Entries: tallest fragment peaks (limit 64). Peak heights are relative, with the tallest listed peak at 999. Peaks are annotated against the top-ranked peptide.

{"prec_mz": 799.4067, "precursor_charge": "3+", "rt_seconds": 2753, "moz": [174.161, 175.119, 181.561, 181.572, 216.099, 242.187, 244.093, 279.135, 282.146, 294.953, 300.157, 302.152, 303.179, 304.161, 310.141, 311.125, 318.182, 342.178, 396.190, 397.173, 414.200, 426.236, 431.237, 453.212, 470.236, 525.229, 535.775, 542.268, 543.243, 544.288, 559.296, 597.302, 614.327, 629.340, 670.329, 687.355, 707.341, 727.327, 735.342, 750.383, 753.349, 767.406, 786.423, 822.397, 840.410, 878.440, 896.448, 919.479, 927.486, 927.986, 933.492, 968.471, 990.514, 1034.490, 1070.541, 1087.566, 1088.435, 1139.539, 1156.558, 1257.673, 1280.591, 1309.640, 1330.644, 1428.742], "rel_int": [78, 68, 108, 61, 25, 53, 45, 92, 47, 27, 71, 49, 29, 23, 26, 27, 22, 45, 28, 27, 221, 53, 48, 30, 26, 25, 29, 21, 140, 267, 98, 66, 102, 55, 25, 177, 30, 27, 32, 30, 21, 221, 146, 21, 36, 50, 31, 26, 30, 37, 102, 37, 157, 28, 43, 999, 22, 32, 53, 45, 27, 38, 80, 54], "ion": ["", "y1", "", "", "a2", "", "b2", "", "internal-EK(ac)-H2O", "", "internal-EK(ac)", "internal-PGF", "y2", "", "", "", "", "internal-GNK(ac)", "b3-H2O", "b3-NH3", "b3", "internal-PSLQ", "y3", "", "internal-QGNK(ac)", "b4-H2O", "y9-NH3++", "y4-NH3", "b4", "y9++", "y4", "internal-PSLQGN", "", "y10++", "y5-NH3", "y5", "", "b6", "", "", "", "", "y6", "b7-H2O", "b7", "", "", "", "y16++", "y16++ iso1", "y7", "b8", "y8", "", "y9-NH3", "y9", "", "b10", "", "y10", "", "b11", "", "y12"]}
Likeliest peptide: NEK(ac)EPSLQGNK(ac)PGFVQQQQR
Confidence: 90%
Also possible: n/a
Calculated monoisotopic mass: 2395.1880 Da
Error: +4.3 ppm
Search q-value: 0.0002
Protein match: Transcriptional regulatory protein SIN3 (SIN3, P22579)
Location: 28-47
Taxon: Saccharomyces cerevisiae
Neutral mass: 2395.198 Da

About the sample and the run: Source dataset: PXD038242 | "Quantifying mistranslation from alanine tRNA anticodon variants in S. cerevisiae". Sample organism: Saccharomyces cerevisiae. The sample: material: cells; medium: medium lacking leucine and uracil. Proteins were subjected to digestion with trypsin. Data were collected with HCD fragmentation on Orbitrap Eclipse.